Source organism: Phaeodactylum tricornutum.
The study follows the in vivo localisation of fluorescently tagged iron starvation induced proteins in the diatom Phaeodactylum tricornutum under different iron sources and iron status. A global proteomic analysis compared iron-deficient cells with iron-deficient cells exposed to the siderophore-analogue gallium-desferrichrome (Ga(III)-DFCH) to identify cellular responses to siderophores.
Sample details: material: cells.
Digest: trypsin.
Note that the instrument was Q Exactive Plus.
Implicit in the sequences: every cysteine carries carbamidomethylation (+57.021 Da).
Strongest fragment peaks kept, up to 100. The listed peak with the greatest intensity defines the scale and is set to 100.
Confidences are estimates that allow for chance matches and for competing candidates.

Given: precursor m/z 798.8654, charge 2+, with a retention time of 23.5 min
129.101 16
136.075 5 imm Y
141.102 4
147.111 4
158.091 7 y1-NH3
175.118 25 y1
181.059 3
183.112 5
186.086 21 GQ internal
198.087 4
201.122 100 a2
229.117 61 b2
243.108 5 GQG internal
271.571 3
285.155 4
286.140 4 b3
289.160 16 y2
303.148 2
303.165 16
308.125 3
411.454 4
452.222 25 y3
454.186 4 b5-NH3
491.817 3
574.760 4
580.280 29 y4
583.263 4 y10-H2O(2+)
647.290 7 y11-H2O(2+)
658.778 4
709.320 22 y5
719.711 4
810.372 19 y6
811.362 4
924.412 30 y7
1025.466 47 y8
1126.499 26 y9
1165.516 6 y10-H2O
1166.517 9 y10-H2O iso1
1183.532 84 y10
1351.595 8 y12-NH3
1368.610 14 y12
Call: DLGQGTTNTEQYNR (0.99)
Modified residues: none; Elemental formula: C64H101N21O27; Calculated mass: 1595.7176 Da; Explained intensity: 87%; Cleavages seen: 12 of 13; Taxon: Phaeodactylum tricornutum; Residues whose order the peaks leave open: D1-L2